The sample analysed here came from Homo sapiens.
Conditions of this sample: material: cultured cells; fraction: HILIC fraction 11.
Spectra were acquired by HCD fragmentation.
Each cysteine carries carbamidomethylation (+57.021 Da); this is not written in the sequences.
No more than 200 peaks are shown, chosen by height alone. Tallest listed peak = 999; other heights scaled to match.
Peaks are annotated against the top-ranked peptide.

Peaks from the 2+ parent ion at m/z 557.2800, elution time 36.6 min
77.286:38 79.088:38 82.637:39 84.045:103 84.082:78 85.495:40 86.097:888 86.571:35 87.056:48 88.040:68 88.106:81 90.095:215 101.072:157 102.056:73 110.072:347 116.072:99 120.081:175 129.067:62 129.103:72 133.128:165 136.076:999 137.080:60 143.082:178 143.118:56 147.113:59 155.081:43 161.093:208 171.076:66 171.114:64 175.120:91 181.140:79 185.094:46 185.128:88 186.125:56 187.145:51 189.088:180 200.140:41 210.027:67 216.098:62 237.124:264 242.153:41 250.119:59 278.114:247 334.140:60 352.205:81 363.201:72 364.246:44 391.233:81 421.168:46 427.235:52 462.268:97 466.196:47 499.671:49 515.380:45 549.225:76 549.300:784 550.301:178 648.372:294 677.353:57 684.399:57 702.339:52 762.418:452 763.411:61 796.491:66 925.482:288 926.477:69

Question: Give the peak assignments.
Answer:
  175.12 y1 +R
  363.20 y3 +ST
  462.27 y4 +V
  549.30 y5 +S
  648.37 y6 +V
  762.42 y7 +N
  925.48 y8 +Y
  189.09 b2 +ST
  466.20 b4 +YN
  171.08 b2-H2O
  334.14 b3-H2O
  161.09 a2
  250.12 int YN-CO
  278.11 int YN
  87.06 N immonium
  136.08 Y immonium
  137.08 Y immonium isotope
  550.30 y5 isotope
  926.48 y8 isotope

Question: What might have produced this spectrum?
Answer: STYNVSVSTR
Confidence in the match: 99%

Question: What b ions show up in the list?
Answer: b2 and b4.

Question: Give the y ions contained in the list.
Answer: y1, y3, y4, y5, y6, y7 and y8.

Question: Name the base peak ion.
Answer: What appears at m/z 136.076 is Y immonium, namely the immonium ion of tyrosine.

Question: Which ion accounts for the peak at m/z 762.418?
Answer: At m/z 762.418: y7, corresponding to the last 7 residues (NVSVSTR), charge 1+.